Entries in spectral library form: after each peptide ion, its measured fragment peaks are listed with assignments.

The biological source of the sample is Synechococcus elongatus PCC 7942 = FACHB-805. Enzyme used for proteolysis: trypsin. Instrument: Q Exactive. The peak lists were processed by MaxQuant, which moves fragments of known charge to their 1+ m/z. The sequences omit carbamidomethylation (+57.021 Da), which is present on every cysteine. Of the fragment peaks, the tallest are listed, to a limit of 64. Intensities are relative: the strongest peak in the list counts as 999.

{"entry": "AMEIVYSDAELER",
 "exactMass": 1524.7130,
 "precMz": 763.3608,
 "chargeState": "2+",
 "mz": [982.448, 136.075, 203.085, 332.127, 175.090, 127.087, 1081.527, 210.025, 163.111, 617.320, 175.119, 560.280, 215.139, 500.082, 817.221, 246.155, 147.112, 1082.510, 243.135, 1203.216, 659.352, 347.500, 368.671, 287.136, 233.682, 259.031, 120.081, 158.092, 155.146, 136.068, 112.087, 111.265],
 "rel": [999, 786, 768, 682, 597, 465, 384, 322, 313, 231, 230, 189, 186, 181, 169, 166, 166, 158, 147, 143, 137, 128, 118, 111, 96, 93, 85, 83, 76, 71, 70, 68],
 "ann": ["y8", "imm(Y)", "b2", "b3", "a2", "", "", "", "", "y5", "y1", "", "int EI-CO", "", "", "", "", "", "int EI", "", "", "", "", "y2-NH3", "", "", "", "y1-NH3", "", "", "imm(R-NH3)", ""]}
Probability correct: 99%

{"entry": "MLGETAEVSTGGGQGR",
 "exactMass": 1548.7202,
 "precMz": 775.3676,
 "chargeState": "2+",
 "mz": [217.137, 719.345, 1119.521, 818.415, 245.132, 531.265, 1018.488, 947.445, 172.116, 136.076, 175.119, 1474.783, 1305.595, 110.071, 659.337, 316.585, 273.374, 159.076, 125.095, 117.604, 115.459, 111.057],
 "rel": [999, 644, 441, 423, 391, 317, 314, 303, 272, 262, 239, 200, 188, 187, 168, 125, 116, 101, 76, 74, 73, 68],
 "ann": ["a2", "y8", "y12", "y9", "b2", "y6", "y11", "y10", "", "", "y1", "", "y14", "", "", "", "", "int TG", "", "", "", ""]}
Probability correct: 99%